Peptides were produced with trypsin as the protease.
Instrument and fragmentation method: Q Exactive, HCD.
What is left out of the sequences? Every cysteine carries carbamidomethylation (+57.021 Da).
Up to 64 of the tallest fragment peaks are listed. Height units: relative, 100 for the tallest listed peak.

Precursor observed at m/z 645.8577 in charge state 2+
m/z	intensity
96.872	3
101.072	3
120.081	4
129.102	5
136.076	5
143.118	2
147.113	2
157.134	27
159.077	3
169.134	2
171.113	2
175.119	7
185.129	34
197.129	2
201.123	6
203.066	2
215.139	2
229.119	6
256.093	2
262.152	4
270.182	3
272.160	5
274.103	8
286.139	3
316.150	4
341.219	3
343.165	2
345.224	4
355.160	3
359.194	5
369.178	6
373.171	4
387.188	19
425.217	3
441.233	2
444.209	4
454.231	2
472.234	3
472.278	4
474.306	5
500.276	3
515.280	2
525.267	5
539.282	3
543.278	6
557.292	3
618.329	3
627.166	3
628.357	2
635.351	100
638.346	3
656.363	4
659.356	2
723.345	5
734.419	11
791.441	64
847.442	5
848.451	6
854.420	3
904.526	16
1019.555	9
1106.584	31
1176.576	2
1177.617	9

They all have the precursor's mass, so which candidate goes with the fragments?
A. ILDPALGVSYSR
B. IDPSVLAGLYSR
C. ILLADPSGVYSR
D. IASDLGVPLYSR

Result: D, IASDLGVPLYSR.

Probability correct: 99%
Assignments: imm(Y) at 136.076; LG-CO internal at 143.118; a2 at 157.134; AS internal at 159.077; VP-CO internal at 169.134; LG internal at 171.113; y1 at 175.119; b2 at 185.129; VP internal at 197.129; DL-CO internal at 201.123; SD internal at 203.066; DL internal at 229.119; ASD-H2O internal at 256.093; y2 at 262.152; LGV internal at 270.182; b3 at 272.160; ASD internal at 274.103; DLG internal at 286.139; SDL internal at 316.150; a4 at 359.194; b4-H2O at 369.178; SDLG internal at 373.171; b4 at 387.188; y3 at 425.217; a5 at 472.278; b5 at 500.276; b6-H2O at 539.282; b6 at 557.292; y5-NH3 at 618.329; y5 at 635.351; b7-H2O at 638.346; b7 at 656.363; y6 at 734.419; y7 at 791.441; y8 at 904.526; y9 at 1019.555; y10 at 1106.584; y11 at 1177.617